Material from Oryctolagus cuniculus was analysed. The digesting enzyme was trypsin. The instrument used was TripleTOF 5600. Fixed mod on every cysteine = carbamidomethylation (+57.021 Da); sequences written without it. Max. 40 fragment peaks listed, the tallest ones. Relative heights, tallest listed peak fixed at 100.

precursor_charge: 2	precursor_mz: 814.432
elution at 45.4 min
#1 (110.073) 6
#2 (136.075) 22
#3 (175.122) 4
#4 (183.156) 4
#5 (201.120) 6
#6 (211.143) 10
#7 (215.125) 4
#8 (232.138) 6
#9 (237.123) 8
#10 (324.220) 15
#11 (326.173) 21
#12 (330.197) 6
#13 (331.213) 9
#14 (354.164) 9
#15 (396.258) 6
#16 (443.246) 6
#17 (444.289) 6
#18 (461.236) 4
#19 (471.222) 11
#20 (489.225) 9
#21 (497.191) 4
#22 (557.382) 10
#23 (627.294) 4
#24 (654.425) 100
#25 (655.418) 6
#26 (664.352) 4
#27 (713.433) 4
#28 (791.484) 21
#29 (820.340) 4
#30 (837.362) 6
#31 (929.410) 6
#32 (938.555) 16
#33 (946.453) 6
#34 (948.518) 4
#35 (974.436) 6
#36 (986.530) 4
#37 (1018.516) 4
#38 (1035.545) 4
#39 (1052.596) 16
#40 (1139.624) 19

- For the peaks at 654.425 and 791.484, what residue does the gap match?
  Measured gap 137.059 versus residue mass 137.059: a match to histidine (H).

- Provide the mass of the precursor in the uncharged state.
  It is 1626.849 Da, since (m/z − 1.00728) × 2 gives that value.

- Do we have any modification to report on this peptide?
  Yes, it carries cyclisation to pyroglutamate on the N-terminus.

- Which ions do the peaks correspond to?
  {"175.122": "y1", "232.138": "y2", "331.213": "y3", "444.289": "y4", "557.382": "y5", "654.425": "y6", "791.484": "y7", "938.555": "y8", "1052.596": "y9", "1139.624": "y10", "326.173": "b3", "489.225": "b4", "837.362": "b7", "974.436": "b8", "471.222": "b4-18", "820.340": "b7-17", "461.236": "a4", "211.143": "internal PL", "110.073": "imm. H", "136.075": "imm. Y"}

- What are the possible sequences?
  (pyro)-QLTYSNFHPLLVGR (99%)